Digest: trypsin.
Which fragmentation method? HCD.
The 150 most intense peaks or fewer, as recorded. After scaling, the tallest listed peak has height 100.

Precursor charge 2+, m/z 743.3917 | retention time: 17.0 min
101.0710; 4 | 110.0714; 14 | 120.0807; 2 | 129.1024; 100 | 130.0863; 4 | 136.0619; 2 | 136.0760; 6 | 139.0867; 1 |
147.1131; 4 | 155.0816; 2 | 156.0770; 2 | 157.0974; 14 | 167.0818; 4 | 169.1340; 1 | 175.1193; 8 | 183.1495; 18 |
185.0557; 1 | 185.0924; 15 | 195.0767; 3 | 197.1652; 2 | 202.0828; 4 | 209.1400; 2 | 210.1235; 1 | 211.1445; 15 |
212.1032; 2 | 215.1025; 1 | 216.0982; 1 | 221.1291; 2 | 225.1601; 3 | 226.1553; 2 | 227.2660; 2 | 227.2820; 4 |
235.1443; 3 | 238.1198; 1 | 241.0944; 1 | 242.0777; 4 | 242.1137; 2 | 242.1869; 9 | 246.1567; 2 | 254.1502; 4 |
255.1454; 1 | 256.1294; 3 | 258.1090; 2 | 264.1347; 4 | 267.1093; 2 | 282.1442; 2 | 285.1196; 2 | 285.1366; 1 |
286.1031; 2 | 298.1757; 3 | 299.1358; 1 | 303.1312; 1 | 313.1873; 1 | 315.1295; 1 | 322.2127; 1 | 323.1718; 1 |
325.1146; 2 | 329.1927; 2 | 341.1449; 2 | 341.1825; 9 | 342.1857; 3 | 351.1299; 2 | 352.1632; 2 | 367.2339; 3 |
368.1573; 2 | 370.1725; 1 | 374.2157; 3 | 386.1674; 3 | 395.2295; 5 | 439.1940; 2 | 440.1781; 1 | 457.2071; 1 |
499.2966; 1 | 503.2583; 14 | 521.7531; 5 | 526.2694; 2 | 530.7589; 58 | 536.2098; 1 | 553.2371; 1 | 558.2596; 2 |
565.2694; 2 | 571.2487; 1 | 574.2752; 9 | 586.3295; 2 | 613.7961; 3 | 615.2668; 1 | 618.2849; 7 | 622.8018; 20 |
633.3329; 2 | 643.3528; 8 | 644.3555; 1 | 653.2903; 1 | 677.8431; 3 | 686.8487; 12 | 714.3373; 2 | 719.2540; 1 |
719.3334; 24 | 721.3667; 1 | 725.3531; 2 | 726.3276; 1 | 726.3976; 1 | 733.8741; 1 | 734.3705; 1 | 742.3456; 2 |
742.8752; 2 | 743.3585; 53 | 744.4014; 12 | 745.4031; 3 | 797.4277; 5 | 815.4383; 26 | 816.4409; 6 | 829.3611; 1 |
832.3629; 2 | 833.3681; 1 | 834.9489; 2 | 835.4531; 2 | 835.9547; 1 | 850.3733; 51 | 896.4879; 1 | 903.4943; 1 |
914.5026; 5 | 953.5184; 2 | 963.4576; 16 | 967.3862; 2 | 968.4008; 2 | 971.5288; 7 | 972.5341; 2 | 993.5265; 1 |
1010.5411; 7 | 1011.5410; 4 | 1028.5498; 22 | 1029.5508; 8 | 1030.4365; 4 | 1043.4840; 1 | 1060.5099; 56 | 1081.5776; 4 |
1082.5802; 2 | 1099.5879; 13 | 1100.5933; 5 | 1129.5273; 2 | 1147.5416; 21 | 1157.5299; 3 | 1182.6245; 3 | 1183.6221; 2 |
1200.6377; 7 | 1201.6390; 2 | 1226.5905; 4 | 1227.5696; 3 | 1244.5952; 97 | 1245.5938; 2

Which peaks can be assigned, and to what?
Q immonium = 101.0710, internal PS-CO = 157.0974, internal PS-H2O = 167.0818, y1 = 175.1193, internal PI-CO = 183.1495, internal PS = 185.0924, internal PI = 211.1445, b2-NH3 = 225.1601, internal KP = 226.1553, b2 = 242.1869, y2 = 246.1567, internal EQ = 258.1090, internal PSP-H2O = 264.1347, internal PSP = 282.1442, internal SPI = 298.1757, internal KPS = 313.1873, b3-NH3 = 322.2127, internal PIM = 342.1857, y3 = 374.2157, internal PSPI = 395.2295, y4 = 503.2583, y9-H2O++ = 521.7531, internal PSPIM = 526.2694, y9++ = 530.7589, internal PIMTD = 558.2596, y10-H2O++ = 565.2694, y10++ = 574.2752, y11-H2O++ = 613.7961, y5 = 618.2849, y11++ = 622.8018, y12-H2O++ = 677.8431, y12++ = 686.8487, y6 = 719.3334, y7-H2O = 832.3629, y7-H2O iso1 = 833.3681, y7 = 850.3733, y8 = 963.4576, y9-NH3 = 1043.4840, y9 = 1060.5099, y10-H2O = 1129.5273, y10 = 1147.5416, y11-H2O = 1226.5905, y11-NH3 = 1227.5696, y11 = 1244.5952, y11 iso1 = 1245.5938

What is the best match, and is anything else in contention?
LKPSPIMTDEQAR
How sure: 0.99

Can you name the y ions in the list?
y1, y2, y3, y4, y5, y6, y7, y8, y9, y10, y11 and y12.